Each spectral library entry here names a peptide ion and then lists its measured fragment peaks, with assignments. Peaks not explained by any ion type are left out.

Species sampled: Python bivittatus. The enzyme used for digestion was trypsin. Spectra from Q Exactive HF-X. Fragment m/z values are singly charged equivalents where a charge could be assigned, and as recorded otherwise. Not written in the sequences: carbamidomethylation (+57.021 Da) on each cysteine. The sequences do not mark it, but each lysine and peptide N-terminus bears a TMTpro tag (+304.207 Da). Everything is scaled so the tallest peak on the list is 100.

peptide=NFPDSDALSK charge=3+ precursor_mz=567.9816
120.081 13 F immonium
185.092 3 int. PD-28
187.071 2 int. DA
201.123 2 int. LS
203.066 4 int. DS
213.087 25 int. PD
274.103 3 int. SDA
282.108 5 int. PDS-18
300.119 4 int. PDS
305.214 8 tag ion
360.155 2 int. FPD
391.262 3 a1
415.146 25 int. PDSD
419.257 41 b1
451.320 35 y1
486.182 3 int. PDSDA
520.341 2 y2-18
538.354 79 y2
549.300 2 b2-17
566.326 100 b2
633.424 2 y3-18
651.436 19 y3
722.473 3 y4
761.378 4 b4-17
778.405 19 b4
847.425 2 b5-18
865.437 4 b5
962.453 4 b6-18
963.442 1 b6-17
980.464 34 b6
1023.504 3 a7
1051.501 18 b7
Confidence: very strong

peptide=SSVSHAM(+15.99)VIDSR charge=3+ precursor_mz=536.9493
110.072 100 H immonium
112.088 5 R-17 immonium
158.093 8 y1-17
175.119 24 y1
209.103 4 int. HA
225.098 5 int. SH
245.125 5 y2-17
262.151 96 y2
305.215 19 tag ion
377.178 5 y3
392.245 4 b1
479.280 10 b2
490.263 5 y4
550.353 5 a3
578.347 18 b3
589.331 9 y5
647.369 16 b4-18
665.379 45 b4
672.367 22 y6-64
736.366 5 y6
743.405 31 y7-64
774.446 14 a5
784.427 11 b5-18
802.437 22 b5
807.404 7 y7
873.475 18 b6
880.461 9 y8-64
967.494 9 y9-64
1020.509 15 b7
1283.686 6 b10-64
1347.687 4 b10
1608.830 8 precursor
Confidence: very strong

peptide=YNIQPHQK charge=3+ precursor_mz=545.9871
110.072 19 H immonium
136.076 3 Y immonium
207.124 19 int. PH-28
235.119 29 int. PH
266.125 3 int. HQ
305.214 13 tag ion
363.178 6 int. QPH
440.283 4 a1
451.320 36 y1
468.278 21 b1
554.326 6 a2
561.368 5 y2-18
562.351 16 y2-17
579.379 41 y2
582.321 100 b2
667.410 18 a3
695.405 39 b3
716.437 38 y3
795.468 9 a4
813.491 40 y4
823.463 42 b4
924.522 7 y5-17
1057.573 5 b6
Confidence: very strong

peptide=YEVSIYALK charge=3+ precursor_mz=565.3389
136.076 86 Y immonium
157.133 4 int. AL-28
185.129 1 int. AL
207.113 10 int. YA-28
235.108 6 int. YA
249.160 2 int. IY-28
277.155 2 int. IY
305.214 30 tag ion
434.293 2 y1-17
440.283 2 a1
451.320 100 y1
468.277 13 b1
569.326 2 a2
597.320 32 b2
635.441 26 y3
668.393 3 a3
696.389 21 b3
755.425 3 a4
765.410 74 b4-18
783.421 57 b4
798.505 11 y4
868.511 5 a5
878.495 22 b5-18
896.506 26 b5
1059.569 4 b6
1130.609 2 b7
Confidence: very strong

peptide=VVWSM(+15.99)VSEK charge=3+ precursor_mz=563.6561
159.092 36 W immonium
159.113 3 int. VS-28
187.108 4 int. VS
189.087 6 int. SE-28
217.064 10 int. SM(+15.99)-18
217.082 4 int. SE
219.116 11 int. M(+15.99)V-28
235.075 11 int. SM(+15.99)
247.111 4 int. M(+15.99)V
286.155 2 int. VW
305.214 12 tag ion
334.143 4 int. SM(+15.99)V
376.288 12 a1
404.283 58 b1
451.320 66 y1
475.357 4 a2
503.351 100 b2
580.363 39 y2
649.384 9 y3-18
661.436 10 a3
667.395 96 y3
689.431 53 b3
748.460 5 y4-18
758.452 65 b4-18
766.464 25 y4
776.464 39 b4
849.501 2 y5-64
859.500 8 b5-64
905.488 17 b5-18
923.499 20 b5
1045.600 4 b7-64
Confidence: very strong